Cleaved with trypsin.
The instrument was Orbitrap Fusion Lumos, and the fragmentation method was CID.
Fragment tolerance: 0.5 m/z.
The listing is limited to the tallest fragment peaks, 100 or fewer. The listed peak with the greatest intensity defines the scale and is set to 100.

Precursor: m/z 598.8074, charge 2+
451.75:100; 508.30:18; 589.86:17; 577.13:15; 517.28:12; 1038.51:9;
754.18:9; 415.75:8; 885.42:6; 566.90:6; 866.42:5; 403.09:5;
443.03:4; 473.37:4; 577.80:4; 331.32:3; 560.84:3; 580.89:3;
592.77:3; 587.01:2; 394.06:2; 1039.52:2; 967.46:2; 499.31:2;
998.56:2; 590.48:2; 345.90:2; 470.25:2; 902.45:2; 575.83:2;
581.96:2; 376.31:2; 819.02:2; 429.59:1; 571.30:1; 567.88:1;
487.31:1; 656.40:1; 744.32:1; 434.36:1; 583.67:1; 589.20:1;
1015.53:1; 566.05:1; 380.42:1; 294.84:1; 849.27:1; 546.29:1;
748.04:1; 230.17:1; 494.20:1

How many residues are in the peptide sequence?
Length: 8 residues.

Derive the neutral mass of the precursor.
1195.600 Da; that is (m/z − 1.00728) times 2.

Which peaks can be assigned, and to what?
- 866.42: y7
- 331.32: b1
- 451.75: b6 2+
- 508.30: b7 2+
- 885.42: b6-NH3
- 589.86: precursor-H2O 2+

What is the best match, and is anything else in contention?
[+229.1629]-TREGNDLY (99%)

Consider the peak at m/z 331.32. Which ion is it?
The ion b1 accounts for m/z 331.32: the first residue (T), charge 1+.